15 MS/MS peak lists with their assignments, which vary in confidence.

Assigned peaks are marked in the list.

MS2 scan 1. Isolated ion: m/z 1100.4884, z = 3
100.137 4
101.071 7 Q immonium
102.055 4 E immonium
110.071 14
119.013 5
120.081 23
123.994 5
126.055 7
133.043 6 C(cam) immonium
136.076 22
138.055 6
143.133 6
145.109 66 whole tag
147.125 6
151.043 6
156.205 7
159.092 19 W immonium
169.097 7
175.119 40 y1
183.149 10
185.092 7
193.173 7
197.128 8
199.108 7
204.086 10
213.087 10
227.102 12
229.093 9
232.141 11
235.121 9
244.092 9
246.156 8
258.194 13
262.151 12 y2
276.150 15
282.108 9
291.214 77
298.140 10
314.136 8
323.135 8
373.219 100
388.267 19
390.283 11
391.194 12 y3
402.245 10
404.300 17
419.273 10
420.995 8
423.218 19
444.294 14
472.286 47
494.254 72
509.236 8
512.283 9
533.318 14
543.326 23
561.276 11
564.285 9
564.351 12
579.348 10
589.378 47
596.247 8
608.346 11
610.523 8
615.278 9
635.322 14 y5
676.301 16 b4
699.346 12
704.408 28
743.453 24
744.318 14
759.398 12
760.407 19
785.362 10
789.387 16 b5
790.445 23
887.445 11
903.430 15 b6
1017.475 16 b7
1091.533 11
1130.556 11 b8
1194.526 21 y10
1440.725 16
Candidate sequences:
#1 (itraq4)-WC(cam)QGINNLQ(deam)DVWETSEGEC(cam)NVMLESR, probability 45%
#2 (itraq4)-WC(cam)QGINNLQDVWETSEGEC(cam)NVMLESR at M+1, probability 40%
The 1 Da shift has two readings: isotope or deamidation.

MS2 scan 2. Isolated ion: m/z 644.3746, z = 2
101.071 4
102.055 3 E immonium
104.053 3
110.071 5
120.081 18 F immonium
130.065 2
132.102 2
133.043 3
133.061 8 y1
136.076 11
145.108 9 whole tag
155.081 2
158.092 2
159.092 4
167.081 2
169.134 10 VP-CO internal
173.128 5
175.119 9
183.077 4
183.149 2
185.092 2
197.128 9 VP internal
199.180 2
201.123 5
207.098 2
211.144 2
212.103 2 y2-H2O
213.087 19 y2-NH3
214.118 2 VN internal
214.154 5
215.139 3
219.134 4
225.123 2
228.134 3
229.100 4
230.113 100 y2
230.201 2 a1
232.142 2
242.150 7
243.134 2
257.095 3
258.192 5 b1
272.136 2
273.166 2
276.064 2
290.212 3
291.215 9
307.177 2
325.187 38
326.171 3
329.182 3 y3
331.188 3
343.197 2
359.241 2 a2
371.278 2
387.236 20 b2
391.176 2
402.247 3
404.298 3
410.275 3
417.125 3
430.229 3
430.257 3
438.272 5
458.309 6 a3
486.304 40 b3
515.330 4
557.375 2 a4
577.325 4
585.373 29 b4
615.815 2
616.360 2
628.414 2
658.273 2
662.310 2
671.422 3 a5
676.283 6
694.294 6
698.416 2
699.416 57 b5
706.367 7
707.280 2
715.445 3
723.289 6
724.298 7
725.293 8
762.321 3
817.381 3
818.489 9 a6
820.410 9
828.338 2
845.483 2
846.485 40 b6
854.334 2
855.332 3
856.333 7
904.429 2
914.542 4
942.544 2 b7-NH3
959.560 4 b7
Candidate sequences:
#1 (itraq4)-IEVVNFLVPN, probability 99%

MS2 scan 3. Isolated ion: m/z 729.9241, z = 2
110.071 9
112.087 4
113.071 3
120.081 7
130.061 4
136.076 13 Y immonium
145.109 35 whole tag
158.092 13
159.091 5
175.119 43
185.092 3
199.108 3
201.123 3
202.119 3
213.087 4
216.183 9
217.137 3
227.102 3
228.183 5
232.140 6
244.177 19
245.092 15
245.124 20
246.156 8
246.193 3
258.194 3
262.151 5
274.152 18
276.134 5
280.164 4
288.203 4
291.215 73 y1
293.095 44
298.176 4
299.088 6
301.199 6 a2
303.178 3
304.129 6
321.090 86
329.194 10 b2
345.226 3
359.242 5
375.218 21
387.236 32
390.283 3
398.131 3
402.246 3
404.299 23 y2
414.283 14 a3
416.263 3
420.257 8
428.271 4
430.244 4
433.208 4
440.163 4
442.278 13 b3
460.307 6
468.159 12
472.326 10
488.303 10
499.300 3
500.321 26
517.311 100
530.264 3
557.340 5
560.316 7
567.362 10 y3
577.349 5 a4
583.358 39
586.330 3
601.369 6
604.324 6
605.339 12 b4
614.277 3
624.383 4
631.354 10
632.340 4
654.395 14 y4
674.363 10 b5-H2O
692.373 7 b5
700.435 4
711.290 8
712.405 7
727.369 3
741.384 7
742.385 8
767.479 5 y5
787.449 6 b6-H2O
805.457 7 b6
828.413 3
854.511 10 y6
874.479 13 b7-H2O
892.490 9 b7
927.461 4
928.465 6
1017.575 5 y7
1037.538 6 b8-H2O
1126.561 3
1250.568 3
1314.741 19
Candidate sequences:
#1 (itraq4)-PSLYSLSYIK(itraq4), probability 99%

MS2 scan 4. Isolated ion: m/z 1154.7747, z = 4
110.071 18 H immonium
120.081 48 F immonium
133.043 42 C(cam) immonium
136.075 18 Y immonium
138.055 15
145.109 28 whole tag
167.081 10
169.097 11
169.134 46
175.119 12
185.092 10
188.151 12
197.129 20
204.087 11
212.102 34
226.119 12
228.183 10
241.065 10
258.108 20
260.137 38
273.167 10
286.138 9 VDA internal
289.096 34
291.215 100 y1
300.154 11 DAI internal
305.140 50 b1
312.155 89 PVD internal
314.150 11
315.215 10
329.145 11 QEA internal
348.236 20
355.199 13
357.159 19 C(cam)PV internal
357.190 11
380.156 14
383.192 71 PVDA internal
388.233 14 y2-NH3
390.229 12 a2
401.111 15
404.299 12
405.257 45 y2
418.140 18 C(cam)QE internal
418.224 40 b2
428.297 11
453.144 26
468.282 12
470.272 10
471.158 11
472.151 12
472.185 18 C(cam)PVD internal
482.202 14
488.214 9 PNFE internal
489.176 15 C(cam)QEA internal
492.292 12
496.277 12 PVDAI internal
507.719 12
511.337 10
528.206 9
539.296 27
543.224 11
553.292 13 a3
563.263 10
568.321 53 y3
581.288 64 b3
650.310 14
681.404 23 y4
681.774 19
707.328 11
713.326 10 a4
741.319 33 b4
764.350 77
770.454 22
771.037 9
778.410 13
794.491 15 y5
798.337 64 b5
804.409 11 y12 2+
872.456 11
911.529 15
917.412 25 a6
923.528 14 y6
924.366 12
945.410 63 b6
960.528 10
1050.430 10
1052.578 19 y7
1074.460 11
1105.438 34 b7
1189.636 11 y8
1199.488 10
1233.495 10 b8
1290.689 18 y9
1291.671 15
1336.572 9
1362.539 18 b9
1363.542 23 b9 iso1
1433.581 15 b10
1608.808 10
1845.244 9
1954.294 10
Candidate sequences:
#1 (itraq4)-C(cam)IYC(cam)GFC(cam)QEAC(cam)PVDAIVEGPNFEFSTETHEELLYNK(itraq4) at M+1, probability 90%
#2 (itraq4)-C(cam)IYC(cam)GFC(cam)QEAC(cam)PVDAIVEGPN(deam)FEFSTETHEELLYNK(itraq4), probability 10%
The 1 Da shift has two readings: isotope or deamidation.

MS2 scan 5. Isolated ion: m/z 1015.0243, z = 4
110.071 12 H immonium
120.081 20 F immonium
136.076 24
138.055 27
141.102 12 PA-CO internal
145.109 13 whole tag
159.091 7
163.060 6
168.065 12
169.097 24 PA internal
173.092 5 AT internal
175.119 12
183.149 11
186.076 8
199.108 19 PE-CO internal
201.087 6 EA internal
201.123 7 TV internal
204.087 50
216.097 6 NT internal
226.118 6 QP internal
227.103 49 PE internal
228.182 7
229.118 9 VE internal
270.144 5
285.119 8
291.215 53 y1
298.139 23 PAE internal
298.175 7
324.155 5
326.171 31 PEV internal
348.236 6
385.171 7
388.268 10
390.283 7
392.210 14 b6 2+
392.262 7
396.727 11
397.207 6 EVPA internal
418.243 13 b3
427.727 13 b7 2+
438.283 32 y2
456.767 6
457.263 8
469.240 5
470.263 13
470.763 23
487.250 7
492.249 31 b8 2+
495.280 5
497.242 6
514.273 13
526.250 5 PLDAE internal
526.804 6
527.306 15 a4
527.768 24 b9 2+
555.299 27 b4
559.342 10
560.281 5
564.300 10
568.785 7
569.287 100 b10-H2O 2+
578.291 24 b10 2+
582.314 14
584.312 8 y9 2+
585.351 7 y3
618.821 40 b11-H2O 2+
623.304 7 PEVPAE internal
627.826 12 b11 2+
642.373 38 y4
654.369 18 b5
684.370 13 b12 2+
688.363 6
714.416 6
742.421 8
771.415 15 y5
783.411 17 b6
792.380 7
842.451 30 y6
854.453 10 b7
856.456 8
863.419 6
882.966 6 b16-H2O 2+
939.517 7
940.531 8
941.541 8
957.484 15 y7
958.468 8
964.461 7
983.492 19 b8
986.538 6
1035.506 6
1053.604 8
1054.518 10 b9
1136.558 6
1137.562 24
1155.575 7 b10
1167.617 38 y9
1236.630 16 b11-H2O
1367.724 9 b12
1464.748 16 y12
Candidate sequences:
#1 (itraq4)-SSVHVEAEATVLLSNTALDGQPEVPAEPLDAEGFFK(itraq4) at M+1, probability 90%

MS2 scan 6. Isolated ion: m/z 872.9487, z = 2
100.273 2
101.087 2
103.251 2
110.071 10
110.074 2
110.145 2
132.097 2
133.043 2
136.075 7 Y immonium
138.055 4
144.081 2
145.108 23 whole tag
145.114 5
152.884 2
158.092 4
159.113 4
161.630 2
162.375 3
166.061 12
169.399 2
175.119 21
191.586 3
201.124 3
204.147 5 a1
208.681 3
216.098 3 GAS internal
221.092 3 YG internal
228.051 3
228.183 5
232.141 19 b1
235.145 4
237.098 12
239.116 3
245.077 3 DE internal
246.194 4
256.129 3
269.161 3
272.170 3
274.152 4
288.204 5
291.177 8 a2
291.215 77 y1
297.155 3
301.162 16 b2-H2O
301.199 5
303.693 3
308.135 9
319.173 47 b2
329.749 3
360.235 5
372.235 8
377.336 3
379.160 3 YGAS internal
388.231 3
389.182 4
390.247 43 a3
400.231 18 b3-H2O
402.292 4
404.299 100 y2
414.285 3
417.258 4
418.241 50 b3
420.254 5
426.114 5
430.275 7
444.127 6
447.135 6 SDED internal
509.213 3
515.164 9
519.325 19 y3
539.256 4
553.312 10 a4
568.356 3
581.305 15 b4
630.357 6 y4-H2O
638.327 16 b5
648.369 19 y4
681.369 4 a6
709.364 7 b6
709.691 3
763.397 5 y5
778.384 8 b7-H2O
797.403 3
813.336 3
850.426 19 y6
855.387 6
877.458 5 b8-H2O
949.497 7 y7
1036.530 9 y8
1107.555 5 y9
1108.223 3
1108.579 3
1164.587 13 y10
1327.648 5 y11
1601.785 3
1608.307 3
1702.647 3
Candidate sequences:
#1 (itraq4)-SSVYGASVSDEDLK(itraq4), probability 99%

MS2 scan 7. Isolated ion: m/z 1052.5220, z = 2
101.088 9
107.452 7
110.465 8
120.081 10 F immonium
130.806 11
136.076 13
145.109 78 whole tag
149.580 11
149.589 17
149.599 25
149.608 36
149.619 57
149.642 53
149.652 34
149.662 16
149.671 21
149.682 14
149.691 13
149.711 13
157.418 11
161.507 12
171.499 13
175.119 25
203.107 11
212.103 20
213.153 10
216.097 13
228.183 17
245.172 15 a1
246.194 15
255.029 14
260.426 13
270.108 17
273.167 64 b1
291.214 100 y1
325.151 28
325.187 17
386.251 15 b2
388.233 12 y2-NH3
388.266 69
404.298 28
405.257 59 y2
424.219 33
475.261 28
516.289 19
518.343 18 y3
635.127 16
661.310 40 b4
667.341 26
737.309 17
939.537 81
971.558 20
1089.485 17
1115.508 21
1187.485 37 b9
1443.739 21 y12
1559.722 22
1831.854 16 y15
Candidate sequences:
#1 (itraq4)-QLC(cam)DNAGFDATNILNK(itraq4) + a sodium ion in place of a proton (+21.982 Da) (site open), probability 40%

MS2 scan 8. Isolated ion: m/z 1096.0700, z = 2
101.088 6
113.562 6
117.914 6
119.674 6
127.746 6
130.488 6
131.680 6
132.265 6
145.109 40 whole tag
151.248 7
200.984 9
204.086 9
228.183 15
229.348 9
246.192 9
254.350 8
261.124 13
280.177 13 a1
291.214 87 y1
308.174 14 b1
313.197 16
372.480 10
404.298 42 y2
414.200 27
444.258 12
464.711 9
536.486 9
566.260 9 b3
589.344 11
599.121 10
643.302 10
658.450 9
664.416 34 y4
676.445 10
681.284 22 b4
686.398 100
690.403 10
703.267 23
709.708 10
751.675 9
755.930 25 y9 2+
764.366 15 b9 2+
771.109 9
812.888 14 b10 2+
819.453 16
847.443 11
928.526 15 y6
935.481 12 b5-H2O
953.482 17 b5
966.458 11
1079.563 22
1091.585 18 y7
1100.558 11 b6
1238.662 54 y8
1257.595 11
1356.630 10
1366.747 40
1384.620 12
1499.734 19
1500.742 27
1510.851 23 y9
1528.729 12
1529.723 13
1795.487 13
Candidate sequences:
#1 (itraq4)-YEEDK(itraq4)FYLEPYLK(itraq4) + a sodium ion in place of a proton (+21.982 Da) (site open), probability 90%

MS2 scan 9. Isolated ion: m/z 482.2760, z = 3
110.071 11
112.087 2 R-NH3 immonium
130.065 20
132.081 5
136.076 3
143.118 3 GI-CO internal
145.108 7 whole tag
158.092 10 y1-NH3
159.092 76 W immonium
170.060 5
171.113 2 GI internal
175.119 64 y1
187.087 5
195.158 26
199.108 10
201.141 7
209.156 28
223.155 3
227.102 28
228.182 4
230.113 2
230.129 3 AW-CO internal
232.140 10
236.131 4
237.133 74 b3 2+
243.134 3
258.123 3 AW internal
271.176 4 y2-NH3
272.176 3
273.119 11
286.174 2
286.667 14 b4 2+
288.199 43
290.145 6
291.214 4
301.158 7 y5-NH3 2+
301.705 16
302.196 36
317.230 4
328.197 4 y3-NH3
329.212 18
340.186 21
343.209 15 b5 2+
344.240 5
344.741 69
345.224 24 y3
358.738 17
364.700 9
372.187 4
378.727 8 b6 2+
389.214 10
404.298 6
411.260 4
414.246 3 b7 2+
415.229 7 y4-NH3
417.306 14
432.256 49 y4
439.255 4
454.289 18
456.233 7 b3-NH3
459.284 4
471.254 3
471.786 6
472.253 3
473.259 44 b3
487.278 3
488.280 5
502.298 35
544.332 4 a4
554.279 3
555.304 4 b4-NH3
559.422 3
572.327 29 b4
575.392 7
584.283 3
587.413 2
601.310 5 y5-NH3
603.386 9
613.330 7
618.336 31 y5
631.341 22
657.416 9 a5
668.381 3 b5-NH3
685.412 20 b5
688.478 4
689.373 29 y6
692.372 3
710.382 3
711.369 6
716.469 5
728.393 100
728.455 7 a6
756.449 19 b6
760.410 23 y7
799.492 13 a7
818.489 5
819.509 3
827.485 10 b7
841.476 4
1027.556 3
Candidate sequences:
#1 (itraq4)-RGDVLAAWSGIR, probability 99%

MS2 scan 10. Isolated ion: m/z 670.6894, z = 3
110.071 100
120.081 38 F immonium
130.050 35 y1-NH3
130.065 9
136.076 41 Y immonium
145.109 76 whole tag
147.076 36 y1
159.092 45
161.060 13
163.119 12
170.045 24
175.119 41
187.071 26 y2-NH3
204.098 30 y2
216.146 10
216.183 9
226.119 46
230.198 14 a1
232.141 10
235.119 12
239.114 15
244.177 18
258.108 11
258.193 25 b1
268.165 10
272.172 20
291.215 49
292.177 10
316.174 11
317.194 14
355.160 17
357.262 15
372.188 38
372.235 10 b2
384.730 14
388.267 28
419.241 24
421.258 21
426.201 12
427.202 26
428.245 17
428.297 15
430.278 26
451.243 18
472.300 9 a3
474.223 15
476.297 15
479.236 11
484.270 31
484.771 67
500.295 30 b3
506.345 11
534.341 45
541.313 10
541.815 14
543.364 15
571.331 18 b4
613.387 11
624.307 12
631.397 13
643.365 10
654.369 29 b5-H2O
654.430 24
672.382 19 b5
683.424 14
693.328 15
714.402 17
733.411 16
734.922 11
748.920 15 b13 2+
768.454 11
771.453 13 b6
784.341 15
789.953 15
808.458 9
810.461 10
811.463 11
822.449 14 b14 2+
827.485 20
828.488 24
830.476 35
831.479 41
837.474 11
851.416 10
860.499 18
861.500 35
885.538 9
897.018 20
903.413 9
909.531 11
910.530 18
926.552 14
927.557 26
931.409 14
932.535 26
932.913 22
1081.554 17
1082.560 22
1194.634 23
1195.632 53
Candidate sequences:
#1 (itraq4)-LNQATVTSNRPGLFYGQ, probability 99%

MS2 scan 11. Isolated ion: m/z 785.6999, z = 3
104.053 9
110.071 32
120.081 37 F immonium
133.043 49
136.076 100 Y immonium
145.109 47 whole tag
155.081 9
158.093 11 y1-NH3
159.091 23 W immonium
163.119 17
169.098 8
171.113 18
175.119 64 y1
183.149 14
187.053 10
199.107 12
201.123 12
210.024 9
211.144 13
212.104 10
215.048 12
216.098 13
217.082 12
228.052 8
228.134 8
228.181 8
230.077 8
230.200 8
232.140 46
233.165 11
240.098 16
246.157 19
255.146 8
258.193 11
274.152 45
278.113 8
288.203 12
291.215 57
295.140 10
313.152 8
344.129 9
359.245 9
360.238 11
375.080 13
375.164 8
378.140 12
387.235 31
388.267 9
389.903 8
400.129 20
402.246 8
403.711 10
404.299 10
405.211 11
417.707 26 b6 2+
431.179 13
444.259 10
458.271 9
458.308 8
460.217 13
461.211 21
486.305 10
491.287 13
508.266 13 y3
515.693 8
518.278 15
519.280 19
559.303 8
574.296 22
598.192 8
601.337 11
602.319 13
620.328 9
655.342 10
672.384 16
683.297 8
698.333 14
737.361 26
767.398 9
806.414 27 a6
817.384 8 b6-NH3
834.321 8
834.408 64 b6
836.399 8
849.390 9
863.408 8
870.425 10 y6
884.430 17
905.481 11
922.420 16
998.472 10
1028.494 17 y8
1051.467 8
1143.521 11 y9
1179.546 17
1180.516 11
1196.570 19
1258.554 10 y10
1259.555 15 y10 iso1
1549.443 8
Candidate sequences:
#1 (itraq4)-RSTESEVYDDGTNTFFWR at M+1, probability 90%

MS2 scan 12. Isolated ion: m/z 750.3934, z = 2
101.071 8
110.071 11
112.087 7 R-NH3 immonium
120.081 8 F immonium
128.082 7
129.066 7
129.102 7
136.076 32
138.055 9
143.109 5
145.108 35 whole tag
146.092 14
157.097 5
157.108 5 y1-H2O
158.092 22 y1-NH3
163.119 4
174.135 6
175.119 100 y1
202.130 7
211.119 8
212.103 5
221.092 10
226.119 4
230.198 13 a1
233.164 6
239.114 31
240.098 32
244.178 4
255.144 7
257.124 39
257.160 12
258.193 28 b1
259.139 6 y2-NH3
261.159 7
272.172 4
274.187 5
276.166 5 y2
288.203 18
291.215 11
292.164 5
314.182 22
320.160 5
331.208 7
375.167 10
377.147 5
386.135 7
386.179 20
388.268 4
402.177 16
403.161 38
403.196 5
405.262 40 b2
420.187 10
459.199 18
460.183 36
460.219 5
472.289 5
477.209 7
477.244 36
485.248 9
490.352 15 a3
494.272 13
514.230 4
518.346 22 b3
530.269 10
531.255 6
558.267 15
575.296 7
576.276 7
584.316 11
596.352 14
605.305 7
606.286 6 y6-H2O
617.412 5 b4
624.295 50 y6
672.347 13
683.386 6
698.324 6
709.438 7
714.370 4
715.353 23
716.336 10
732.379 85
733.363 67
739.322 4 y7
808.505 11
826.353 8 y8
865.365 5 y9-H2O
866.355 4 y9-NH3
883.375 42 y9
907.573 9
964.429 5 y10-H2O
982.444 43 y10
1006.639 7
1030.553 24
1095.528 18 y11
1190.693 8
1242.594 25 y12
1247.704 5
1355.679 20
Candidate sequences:
#1 (itraq4)-LFIVGSN(deam)SSSSTR, probability 99%

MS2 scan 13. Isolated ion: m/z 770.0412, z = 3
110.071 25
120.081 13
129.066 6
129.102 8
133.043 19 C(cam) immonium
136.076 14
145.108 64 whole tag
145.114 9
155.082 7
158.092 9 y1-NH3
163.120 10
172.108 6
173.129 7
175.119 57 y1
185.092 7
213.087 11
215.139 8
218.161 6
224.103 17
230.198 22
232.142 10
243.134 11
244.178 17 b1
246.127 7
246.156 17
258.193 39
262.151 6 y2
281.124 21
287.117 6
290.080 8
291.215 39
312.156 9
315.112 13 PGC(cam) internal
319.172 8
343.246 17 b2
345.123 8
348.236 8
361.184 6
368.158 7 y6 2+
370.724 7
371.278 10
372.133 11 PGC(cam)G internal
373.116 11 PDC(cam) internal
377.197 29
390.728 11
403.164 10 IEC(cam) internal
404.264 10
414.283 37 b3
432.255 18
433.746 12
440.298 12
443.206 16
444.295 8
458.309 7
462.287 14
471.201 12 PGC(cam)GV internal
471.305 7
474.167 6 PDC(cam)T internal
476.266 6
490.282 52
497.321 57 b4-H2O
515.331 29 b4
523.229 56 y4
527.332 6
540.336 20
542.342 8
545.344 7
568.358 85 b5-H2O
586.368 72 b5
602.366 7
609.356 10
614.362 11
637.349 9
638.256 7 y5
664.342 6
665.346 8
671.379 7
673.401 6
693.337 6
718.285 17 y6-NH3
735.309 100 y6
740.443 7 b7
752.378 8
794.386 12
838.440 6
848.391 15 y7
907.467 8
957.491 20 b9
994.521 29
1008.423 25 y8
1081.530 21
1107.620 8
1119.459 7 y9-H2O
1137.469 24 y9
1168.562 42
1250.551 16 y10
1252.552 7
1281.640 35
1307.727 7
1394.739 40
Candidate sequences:
#1 (itraq4)-VVATAPGC(cam)GVIEC(cam)IPDC(cam)TSR at M+2, probability 99%

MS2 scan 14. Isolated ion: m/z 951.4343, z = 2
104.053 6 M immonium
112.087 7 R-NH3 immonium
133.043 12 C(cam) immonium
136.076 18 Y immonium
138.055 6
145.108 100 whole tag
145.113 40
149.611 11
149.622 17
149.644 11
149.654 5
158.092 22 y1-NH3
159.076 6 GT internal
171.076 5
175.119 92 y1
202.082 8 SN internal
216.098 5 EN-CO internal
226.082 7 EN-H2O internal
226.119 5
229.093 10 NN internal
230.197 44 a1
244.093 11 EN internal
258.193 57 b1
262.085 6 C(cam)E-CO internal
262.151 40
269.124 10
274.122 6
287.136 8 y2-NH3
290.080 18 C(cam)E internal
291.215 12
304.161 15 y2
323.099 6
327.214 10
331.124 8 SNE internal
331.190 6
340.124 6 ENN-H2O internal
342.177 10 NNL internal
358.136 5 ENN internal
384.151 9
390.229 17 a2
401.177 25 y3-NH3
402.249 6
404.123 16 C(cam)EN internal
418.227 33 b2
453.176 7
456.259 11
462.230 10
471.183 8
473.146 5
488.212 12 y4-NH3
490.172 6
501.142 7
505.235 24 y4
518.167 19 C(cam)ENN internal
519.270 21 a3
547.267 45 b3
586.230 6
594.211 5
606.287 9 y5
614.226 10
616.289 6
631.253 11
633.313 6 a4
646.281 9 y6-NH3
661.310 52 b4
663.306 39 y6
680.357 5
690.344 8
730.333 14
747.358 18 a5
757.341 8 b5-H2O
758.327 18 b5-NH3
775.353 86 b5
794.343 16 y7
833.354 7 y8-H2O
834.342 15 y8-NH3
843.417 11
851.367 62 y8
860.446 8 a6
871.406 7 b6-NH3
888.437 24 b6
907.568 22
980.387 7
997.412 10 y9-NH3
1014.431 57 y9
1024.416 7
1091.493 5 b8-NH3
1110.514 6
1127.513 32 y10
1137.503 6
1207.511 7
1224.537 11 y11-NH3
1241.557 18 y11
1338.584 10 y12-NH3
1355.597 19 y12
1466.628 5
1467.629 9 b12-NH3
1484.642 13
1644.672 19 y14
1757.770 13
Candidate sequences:
#1 (itraq4)-IC(cam)ENNLYGMGTSNER, probability 99%

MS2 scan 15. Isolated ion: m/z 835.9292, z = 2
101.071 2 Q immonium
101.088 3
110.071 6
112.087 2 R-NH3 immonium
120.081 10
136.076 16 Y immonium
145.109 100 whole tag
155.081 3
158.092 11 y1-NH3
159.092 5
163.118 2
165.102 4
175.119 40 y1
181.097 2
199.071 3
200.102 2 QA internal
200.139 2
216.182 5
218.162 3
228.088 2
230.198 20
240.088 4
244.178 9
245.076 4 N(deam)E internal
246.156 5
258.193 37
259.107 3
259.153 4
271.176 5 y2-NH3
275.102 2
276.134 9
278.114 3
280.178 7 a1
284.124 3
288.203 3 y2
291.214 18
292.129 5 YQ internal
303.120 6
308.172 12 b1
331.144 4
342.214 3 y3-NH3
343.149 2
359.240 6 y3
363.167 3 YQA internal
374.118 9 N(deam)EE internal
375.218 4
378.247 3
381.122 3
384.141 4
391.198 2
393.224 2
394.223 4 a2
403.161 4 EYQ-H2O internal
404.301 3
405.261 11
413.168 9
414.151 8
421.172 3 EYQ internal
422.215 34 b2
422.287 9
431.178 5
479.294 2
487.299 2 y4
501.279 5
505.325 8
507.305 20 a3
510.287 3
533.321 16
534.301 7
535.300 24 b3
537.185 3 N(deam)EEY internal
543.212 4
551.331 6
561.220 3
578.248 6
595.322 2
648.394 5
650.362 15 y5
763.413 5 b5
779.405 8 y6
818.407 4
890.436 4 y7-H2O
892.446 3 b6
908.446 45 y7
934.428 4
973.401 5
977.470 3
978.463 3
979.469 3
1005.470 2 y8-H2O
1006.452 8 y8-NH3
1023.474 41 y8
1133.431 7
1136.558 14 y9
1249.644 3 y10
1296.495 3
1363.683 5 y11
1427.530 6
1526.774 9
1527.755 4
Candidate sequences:
#1 (itraq4)-YNLLN(deam)EEYQALR, probability 99%

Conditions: The sample is from Mus musculus. Conditions of this sample: material: sperm; itraq mix: Cmtm4 knockout and wild type. The digesting enzyme was trypsin. MS instrument: Q Exactive.